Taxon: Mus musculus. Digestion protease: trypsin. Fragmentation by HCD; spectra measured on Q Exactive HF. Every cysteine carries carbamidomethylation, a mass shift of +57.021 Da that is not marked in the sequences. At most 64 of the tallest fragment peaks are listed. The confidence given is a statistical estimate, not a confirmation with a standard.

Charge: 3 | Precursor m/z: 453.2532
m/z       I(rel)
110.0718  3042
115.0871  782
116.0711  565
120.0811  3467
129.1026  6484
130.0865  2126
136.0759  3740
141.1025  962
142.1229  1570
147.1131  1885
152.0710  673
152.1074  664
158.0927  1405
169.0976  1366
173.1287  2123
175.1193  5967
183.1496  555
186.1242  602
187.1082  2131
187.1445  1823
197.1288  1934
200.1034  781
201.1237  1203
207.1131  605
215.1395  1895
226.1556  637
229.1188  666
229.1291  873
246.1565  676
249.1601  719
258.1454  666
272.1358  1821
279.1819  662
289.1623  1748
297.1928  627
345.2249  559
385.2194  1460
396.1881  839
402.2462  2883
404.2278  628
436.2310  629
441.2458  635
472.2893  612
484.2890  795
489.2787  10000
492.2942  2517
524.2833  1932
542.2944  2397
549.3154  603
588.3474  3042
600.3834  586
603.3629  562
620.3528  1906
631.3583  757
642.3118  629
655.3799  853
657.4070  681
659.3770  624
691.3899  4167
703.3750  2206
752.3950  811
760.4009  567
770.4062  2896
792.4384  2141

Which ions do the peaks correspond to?
158.0927: y1-NH3
175.1193: y1
226.1556: b2
272.1358: y2-NH3
279.1819: b3-H2O
289.1623: y2
297.1928: b3
385.2194: y3-NH3
402.2462: y3
441.2458: b5
489.2787: y4
524.2833: b6-H2O
542.2944: b6
588.3474: y5
655.3799: b7
703.3750: y6
752.3950: b8-H2O
770.4062: b8

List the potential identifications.
KPASGTLDVSLNR
ID confidence: 0.99

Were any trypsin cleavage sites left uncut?
Missed cleavages: none.

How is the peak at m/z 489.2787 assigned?
At m/z 489.2787 the ion is y4, which denotes the last 4 residues (SLNR), charge 1+.

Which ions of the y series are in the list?
y1, y2, y3, y4, y5 and y6.

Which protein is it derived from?
COP9 signalosome complex subunit 8 (Cops8, Q8VBV7), residues 166 to 178.